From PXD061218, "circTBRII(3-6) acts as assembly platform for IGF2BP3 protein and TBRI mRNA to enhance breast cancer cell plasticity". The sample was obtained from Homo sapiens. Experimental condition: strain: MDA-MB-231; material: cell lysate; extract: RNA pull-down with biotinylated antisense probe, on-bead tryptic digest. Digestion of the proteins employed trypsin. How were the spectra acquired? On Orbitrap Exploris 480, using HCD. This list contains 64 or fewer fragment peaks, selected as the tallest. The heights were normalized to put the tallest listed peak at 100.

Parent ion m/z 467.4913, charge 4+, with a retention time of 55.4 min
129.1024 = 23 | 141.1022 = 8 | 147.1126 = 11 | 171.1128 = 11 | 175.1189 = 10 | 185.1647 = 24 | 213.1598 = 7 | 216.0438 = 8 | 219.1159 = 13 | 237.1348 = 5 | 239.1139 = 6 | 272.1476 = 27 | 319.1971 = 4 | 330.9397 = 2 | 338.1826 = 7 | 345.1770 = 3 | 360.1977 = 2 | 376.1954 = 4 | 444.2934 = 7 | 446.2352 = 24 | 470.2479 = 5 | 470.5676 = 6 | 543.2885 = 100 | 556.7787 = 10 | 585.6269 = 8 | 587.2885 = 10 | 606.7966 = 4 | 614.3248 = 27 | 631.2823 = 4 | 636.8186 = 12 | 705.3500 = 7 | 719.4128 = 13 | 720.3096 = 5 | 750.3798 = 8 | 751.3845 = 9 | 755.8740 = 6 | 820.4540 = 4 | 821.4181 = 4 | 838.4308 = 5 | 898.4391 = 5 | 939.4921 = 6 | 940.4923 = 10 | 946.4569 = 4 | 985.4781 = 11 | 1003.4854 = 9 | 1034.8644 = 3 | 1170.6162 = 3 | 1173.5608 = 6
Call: LGSVTHVTSFSHAPPSSR
Confidence in the match: 99%
Alternatives: none close
Mods: none | Elemental formula: C81H127N25O26 | Monoisotopic mass: 1865.9384 Da | Explained intensity: 57% | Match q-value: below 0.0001 | Source protein: Smoothelin (SMTN, P53814) | Species: Homo sapiens | Observed mass: 1865.936 Da | Residues whose order the peaks leave open: L1-G2, S3-V4, T8-S9, F10-S11, P15-S17
Fragment annotation: b2 (171.1128), y1 (175.1189), int. HV (237.1348), int. TH (239.1139), y5^2 (272.1476), int. VTH (338.1826), int. GSVT (345.1770), y7^2 (376.1954), y4 (446.2352), y13^3 (470.5676), y5 (543.2885), y11^2 (587.2885), y6 (614.3248), y12^2 (636.8186), y13^2 (705.3500), y7 (751.3845), y14^2 (755.8740), y9 (985.4781), y11 (1173.5608)